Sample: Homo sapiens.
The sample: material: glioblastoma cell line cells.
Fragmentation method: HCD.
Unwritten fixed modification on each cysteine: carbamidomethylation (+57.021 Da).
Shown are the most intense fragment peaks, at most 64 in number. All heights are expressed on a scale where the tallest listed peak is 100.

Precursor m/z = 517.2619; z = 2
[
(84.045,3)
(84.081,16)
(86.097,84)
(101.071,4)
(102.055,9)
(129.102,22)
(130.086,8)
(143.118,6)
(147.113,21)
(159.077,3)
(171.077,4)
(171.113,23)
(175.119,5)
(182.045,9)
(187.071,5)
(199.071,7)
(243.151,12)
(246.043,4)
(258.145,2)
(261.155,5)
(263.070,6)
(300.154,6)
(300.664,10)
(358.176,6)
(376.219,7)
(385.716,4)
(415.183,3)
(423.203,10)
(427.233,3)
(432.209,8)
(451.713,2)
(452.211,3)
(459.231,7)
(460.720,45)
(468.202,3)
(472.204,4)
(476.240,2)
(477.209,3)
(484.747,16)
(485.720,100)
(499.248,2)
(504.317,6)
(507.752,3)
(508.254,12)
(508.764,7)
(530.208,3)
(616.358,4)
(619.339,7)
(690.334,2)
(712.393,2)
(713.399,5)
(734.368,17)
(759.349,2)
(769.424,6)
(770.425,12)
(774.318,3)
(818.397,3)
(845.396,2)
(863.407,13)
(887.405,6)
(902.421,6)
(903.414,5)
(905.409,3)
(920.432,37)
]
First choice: LGEDDKTQK [near certain, 99%]
Modifications: none
Molecular formula: C42H72N12O18
Precursor mass error: +0.5 ppm
Share of listed intensity explained: 61%
Backbone bonds with an ion: 8 of 8
Protein: STE20-like serine/threonine-protein kinase (SLK, Q9H2G2)
Organism: Homo sapiens
Precursor neutral mass: 1032.509 Da
Stretches of unproven order: none
Matched peaks:
- Imm-L/I, 86.097
- y8 2+, 460.720
- y8, 920.432
- b2, 171.113
- y1-H2O, 129.102
- y1, 147.113
- y6, 734.368
- Imm-K-NH3, 84.081
- y7, 863.407
- precursor-H2O 2+, 508.254
- y7-H2O 2+, 423.203
- Imm-E, 102.055
- y7 2+, 432.209
- y1-NH3, 130.086
- y5, 619.339
- y3, 376.219
- a2, 143.118
- b8, 887.405
- y4, 504.317
- y8-H2O, 902.421
- b3, 300.154
- internal GE, 187.071
- y8-NH3, 903.414
- Imm-Q, 101.071
- internal GE-CO, 159.077
- b5, 530.208
- Imm-E-H2O, 84.045
- b4, 415.183
- y8-NH3 2+, 452.211
- y7-H2O, 845.396
- y8-H2O 2+, 451.713
- y2-NH3, 258.145
- b7, 759.349